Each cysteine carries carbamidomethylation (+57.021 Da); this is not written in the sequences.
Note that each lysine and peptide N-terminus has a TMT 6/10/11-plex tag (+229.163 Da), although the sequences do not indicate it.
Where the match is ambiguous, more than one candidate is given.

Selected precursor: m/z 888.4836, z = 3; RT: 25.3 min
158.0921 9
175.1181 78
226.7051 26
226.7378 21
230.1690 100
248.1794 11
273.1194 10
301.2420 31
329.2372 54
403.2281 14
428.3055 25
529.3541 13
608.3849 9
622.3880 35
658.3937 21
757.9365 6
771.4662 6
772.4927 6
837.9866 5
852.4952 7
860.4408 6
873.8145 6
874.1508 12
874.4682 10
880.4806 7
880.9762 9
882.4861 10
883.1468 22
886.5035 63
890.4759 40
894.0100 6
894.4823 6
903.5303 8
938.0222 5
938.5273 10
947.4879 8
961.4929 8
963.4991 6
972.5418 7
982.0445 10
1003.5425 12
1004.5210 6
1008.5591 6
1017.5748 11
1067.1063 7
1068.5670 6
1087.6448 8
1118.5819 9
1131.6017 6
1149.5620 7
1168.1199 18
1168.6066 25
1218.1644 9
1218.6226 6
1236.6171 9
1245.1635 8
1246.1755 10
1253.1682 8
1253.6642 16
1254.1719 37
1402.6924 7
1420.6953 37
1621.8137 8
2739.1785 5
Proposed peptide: VVTELDKPSSSTTASAVELDR - 0.99
PTMs: only the fixed ones | Molecular formula: C108[13C]8H197N27[15N]2O41 | Calculated monoisotopic mass: 2662.4431 Da | Explained intensity: 65% | Cleavages seen: 14 of 20 | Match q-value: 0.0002 | Precursor neutral mass: 2662.429 Da
Fragment annotation: {"y1-NH3": 158.0921, "y1": 175.1181, "cleaved tag": 230.1690, "y2-NH3": 273.1194, "a1": 301.2420, "b1": 329.2372, "y3": 403.2281, "b2": 428.3055, "b3": 529.3541, "b7++": 622.3880, "b4": 658.3937, "b10++": 757.9365, "b5": 771.4662, "y8": 860.4408, "y15-H2O++": 880.4806, "y15-NH3++": 880.9762, "precursor-H2O+++": 882.4861, "b6": 886.5035, "b13-NH3++": 894.0100, "b14++": 938.0222, "b14++ isotope": 938.5273, "y9": 961.4929, "b15-H2O++": 972.5418, "y17++": 1003.5425, "b16-NH3++": 1008.5591, "y19++": 1118.5819, "y11": 1149.5620, "y20++": 1168.1199, "y20++ isotope": 1168.6066, "y12": 1236.6171, "b20++": 1245.1635, "y14-H2O": 1402.6924, "y14": 1420.6953}

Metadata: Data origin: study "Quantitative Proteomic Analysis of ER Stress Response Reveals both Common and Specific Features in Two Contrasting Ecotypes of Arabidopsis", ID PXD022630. The sample was sourced from Arabidopsis thaliana. Recorded for this sample: material: whole seedlings. Digestion: trypsin. Mass spectrometer Q Exactive, fragmentation HCD.